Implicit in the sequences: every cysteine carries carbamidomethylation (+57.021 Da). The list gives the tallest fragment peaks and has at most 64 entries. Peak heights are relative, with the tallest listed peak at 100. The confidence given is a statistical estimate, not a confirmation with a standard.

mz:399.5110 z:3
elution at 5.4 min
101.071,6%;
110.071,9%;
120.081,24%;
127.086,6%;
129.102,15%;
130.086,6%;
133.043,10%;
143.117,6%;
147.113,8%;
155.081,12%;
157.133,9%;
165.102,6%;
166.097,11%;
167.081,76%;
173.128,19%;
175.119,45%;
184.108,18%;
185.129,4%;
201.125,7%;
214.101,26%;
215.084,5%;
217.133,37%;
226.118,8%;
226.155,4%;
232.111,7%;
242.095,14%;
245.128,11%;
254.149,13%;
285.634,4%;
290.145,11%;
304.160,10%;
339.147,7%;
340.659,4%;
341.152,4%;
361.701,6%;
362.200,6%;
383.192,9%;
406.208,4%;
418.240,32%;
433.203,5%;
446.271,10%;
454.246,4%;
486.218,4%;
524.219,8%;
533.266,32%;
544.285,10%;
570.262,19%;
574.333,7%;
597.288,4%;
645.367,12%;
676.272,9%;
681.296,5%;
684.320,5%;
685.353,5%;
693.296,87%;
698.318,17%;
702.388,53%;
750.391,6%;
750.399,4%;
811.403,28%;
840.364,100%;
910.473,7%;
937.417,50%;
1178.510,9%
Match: QMPFCDKDR
Match confidence: 99%
Other possibilities: none in contention
Modifications: only the fixed ones
Theoretical neutral mass: 1195.5114 Da
Matched intensity: 48%
Backbone bonds with an ion: 7 of 8
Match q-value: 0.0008
Neutral mass: 1195.511 Da
What each peak is: y6 (840.364), y5 (693.296), y7 (937.417), y1 (175.119), int. PF-CO (217.133), y3 (418.240), y4 (533.266), imm(F) (120.081), b2-H2O (242.095), y2 (290.145), int. PF (245.128), imm(C(cam)) (133.043), y5-NH3 (676.272), b3-H2O (339.147), a2 (232.111), a1 (101.071), b4-H2O (486.218)

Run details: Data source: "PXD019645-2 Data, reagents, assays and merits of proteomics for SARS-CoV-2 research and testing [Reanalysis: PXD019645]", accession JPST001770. The peptides result from digestion with trypsin. Instrument of acquisition: Orbitrap Fusion Lumos.